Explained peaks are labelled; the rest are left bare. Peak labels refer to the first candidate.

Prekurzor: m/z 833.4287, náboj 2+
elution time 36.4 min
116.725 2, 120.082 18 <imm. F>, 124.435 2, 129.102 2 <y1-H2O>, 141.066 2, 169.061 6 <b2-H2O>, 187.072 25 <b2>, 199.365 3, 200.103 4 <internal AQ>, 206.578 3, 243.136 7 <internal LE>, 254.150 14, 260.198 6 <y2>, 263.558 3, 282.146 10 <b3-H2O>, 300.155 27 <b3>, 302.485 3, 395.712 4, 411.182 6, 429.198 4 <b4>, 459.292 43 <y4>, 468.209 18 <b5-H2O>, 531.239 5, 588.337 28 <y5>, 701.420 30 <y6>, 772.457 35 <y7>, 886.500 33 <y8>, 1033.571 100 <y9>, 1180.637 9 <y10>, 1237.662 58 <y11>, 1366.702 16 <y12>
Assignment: EGLEGFFNALEAQLK - near certain
Elemental formula: C76H116N18O24 | Error: +1.1 ppm | Matched intensity: 91% | Cleavages seen: 11 of 14 | Observed mass: 1664.843 Da | Cleavage: one end was not made by the enzyme

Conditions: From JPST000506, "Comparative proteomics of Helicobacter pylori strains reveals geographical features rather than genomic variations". Sample conditions: organism: Helicobacter pylori. The enzyme used for digestion was trypsin.